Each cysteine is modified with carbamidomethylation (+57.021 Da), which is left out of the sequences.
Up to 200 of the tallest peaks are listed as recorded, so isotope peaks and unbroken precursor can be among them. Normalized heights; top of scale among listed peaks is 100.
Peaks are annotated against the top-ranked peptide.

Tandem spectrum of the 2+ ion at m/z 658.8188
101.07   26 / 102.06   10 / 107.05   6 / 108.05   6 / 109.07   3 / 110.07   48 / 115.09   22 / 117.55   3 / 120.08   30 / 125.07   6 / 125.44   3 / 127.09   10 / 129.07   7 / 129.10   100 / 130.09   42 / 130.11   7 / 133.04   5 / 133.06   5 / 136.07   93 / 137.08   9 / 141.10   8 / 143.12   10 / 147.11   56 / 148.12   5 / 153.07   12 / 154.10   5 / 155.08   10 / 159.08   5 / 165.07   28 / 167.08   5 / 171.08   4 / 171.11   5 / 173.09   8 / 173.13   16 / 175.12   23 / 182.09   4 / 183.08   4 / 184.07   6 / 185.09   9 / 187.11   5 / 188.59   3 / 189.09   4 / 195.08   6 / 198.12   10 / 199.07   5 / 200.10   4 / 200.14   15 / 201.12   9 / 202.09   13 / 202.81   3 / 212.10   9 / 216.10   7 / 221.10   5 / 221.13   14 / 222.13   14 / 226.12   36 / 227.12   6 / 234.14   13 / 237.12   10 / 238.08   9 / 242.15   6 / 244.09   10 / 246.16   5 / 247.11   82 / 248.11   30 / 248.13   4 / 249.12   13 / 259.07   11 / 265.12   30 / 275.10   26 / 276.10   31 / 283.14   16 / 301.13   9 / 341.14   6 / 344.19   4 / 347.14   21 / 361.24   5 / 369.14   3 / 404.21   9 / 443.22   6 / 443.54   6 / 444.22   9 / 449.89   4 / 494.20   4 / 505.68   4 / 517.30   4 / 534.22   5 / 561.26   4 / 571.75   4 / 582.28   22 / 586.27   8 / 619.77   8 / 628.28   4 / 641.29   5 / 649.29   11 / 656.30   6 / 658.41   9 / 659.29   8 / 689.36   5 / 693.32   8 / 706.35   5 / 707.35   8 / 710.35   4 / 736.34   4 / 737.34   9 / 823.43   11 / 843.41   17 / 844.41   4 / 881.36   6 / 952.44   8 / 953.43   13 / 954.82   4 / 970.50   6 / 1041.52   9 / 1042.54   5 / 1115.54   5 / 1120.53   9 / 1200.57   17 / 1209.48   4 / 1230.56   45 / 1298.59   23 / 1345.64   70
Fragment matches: y1 147.11 | y2 234.14 | y5 582.28 | y6 710.35 | y7 823.43 | y8 970.50 | b2 276.10 | b3 347.14 | b4 494.20 | y1-H2O 129.10 | y1-NH3 130.09 | y3-H2O 344.19 | y6-NH3 693.32 | b2-CH4SO 212.10 | b2-NH3 259.07 | b3-CH4SO 283.14 | imm Q 101.07 | imm F 120.08 | imm Y 136.07 | y1-H2O isotope 130.11 | imm Y isotope 137.08 | y1 isotope 148.12
Potential peptides: {"M(+15.99)QAFLQGYQSK": 0.99}
Bonds covered: 7 of 10
Order not shown by the fragments: M1-Q2, G7-Q9

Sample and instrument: Protease for the digest: trypsin. The mass spectrometer was Q Exactive. Charge deconvolution was applied to those fragments whose charge was readable.